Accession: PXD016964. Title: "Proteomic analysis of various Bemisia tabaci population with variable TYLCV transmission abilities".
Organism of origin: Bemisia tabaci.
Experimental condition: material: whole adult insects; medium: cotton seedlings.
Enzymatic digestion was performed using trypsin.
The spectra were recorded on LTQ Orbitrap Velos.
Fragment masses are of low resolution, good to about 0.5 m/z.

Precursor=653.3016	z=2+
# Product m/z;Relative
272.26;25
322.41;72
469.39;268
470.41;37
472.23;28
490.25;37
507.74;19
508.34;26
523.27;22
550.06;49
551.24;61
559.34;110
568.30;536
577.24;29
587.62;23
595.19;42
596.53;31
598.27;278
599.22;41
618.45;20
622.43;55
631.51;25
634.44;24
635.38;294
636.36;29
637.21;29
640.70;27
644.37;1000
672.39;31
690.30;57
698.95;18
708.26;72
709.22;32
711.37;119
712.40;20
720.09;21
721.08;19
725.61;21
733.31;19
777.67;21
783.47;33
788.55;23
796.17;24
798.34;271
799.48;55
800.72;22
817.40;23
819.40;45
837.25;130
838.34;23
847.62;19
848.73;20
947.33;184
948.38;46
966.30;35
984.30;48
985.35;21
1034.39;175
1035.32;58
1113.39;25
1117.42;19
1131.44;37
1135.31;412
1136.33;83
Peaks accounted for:
ion	m/z
y3	469.39
y4	598.27
y5	711.37
y6	798.34
y7	947.33
y8	1034.39
y9	1135.31
y9(2+)	568.30
b3	272.26
b6	595.19
b7	708.26
b8	837.25
b9	984.30
b10	1131.44
y9-H2O	1117.42
y9-H2O(2+)	559.34
b6-H2O	577.24
b7-H2O	690.30
b9-H2O	966.30
b10-H2O	1113.39
precursor-H2O(2+)	644.37
y3 iso1	470.41
y4 iso1	599.22
b7 iso1	709.22
y5 iso1	712.40
y6 iso1	799.48
b8 iso1	838.34
y7 iso1	948.38
b9 iso1	985.35
y8 iso1	1035.32
y9 iso1	1136.33
Peptide: AVTSC(+45.99)SLEFFR
ID confidence: 99%
Other contenders: nothing close
Elemental formula: C57H88N14O17S2
Mass error: -0.5 ppm
Organism: Bemisia tabaci
Residues the ladder does not order: A1-V2